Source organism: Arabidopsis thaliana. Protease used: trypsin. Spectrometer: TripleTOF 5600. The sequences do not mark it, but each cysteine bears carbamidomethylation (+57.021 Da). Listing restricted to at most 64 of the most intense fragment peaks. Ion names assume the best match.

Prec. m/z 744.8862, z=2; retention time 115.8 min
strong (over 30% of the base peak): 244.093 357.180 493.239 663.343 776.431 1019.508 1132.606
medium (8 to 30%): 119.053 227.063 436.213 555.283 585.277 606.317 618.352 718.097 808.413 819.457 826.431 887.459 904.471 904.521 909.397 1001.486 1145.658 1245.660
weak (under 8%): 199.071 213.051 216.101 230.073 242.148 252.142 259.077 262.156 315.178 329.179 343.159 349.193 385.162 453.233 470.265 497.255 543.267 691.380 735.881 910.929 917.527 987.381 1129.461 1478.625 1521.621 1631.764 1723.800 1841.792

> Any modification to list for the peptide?
None.

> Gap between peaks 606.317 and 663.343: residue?
A gap of 57.026 fits glycine (G), residue mass 57.021.

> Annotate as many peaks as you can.
| m/z | ion |
|---|---|
| 216.10 | a2 |
| 227.06 | b2-NH3 |
| 242.15 | internal QI |
| 244.09 | b2 |
| 262.16 | y2 |
| 329.18 | a3 |
| 357.18 | b3 |
| 436.21 | y4 |
| 453.23 | b4-NH3 |
| 470.27 | b4 |
| 493.24 | y5 |
| 585.28 | b5 |
| 606.32 | y6 |
| 663.34 | y7 |
| 735.88 | prec-H2O^2 |
| 776.43 | y8 |
| 808.41 | b7-H2O |
| 826.43 | b7 |
| 887.46 | y9-NH3 |
| 904.47 | y9 |
| 1001.49 | y10-H2O |
| 1019.51 | y10 |
| 1132.61 | y11 |
| 1245.66 | y12 |

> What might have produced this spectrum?
DQILDQLGLGSSSR
Conf.: 99%

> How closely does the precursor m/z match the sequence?
The computed m/z is 744.8863; the error is therefore -0.1 ppm.